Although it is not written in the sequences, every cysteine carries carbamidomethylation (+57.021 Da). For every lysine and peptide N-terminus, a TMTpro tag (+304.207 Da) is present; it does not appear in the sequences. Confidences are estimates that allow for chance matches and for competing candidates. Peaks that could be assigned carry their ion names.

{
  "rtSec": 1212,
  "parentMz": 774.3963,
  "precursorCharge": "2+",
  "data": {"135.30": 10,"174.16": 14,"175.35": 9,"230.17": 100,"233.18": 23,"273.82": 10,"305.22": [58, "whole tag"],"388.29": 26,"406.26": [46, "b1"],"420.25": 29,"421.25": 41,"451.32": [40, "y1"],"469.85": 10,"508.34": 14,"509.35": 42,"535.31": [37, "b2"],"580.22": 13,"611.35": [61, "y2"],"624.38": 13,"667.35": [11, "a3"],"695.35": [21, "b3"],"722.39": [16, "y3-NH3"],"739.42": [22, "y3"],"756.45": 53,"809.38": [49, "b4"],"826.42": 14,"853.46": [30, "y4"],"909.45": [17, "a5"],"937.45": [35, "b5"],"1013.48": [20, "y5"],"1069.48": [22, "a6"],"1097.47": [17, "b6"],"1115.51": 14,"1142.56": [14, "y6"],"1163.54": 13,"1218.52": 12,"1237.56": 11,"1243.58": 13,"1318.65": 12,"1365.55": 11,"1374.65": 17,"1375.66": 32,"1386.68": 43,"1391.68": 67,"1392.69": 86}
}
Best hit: TECNQCK - 0.99
Elemental formula: C50[13C]14H108N14[15N]4O21S2
Monoisotopic mass: 1546.7729 Da
Share of listed intensity explained: 41%
Protein match: RNA-binding protein EWS (Ewsr1, Q61545)
Taxon: Mus musculus
Precursor neutral mass: 1546.778 Da

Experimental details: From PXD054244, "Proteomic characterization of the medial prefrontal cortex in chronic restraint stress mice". The sample comes from Mus musculus. Sample details: material: medial prefrontal cortex. Cleavage enzyme: trypsin. Instrument used: Orbitrap Fusion Lumos.